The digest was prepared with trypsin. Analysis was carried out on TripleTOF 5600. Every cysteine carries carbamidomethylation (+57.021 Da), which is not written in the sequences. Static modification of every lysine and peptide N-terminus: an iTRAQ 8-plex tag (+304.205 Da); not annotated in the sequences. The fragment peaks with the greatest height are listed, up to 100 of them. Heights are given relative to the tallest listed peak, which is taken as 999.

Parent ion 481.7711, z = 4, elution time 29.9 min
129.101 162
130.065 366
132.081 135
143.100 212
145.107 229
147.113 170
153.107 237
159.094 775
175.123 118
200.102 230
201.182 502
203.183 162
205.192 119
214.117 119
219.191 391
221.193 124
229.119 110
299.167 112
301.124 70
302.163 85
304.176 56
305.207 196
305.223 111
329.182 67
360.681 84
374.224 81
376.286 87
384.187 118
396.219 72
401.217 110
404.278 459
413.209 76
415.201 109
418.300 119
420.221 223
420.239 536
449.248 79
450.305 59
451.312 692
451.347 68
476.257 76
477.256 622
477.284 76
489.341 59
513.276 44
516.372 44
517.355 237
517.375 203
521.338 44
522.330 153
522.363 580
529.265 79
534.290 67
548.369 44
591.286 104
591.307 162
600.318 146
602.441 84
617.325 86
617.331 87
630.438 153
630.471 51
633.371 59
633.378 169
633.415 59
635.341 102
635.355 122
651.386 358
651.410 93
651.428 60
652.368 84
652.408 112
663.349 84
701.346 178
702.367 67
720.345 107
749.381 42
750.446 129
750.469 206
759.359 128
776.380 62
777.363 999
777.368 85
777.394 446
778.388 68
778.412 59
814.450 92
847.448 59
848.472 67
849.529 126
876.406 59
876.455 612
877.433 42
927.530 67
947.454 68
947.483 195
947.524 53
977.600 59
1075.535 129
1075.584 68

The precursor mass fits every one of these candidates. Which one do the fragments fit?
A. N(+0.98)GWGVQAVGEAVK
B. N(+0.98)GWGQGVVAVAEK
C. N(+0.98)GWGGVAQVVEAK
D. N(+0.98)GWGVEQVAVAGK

C, namely N(+0.98)GWGGVAQVVEAK.

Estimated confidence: firm
Peak assignments:
- imm W, 159.094
- int(GGV), 214.117
- int(VAQ), 299.167
- int(GWG), 301.124
- intact tag, 305.207
- b1, 420.239
- a2, 449.248
- y1, 451.312
- b2, 477.256
- p-H2O⁴⁺, 477.284
- y2, 522.363
- y3-H2O, 633.378
- a3, 635.341
- y3, 651.386
- b3, 663.349
- b4-H2O, 702.367
- b4, 720.345
- a5, 749.381
- y4, 750.469
- b5-H2O, 759.359
- b5, 777.394
- b5+i, 778.388
- y5, 849.529
- b6, 876.455
- b7, 947.483
- y6, 977.600
- b8, 1075.535